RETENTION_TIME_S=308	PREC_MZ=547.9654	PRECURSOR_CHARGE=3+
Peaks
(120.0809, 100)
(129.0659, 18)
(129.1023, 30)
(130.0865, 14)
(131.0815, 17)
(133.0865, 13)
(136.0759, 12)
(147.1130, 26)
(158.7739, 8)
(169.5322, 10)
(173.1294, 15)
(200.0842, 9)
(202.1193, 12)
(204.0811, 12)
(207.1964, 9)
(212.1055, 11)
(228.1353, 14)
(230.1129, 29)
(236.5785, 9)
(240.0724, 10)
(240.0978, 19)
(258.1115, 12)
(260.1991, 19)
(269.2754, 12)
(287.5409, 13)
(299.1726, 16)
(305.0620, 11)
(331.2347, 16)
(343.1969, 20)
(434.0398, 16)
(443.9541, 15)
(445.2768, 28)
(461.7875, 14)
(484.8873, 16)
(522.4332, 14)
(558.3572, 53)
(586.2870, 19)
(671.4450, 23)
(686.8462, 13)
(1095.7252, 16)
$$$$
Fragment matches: 129.1023 -> y1-H2O, 130.0865 -> y1-NH3, 131.0815 -> a1, 147.1130 -> y1, 202.1193 -> a2, 212.1055 -> b2-H2O, 230.1129 -> b2, 260.1991 -> y2, 299.1726 -> int ALN, 331.2347 -> y3, 343.1969 -> b3, 445.2768 -> y4, 558.3572 -> y5, 586.2870 -> b5, 671.4450 -> y6
Peptide call: [+57.0215]-TALNEQQEILNALK, 0.75; something else, 0.25
Measured neutral mass: 1640.874 Da

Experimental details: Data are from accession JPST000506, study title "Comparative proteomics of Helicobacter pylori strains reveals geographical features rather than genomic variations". Conditions of this sample: organism: Helicobacter pylori. Enzymatic digestion was performed using trypsin.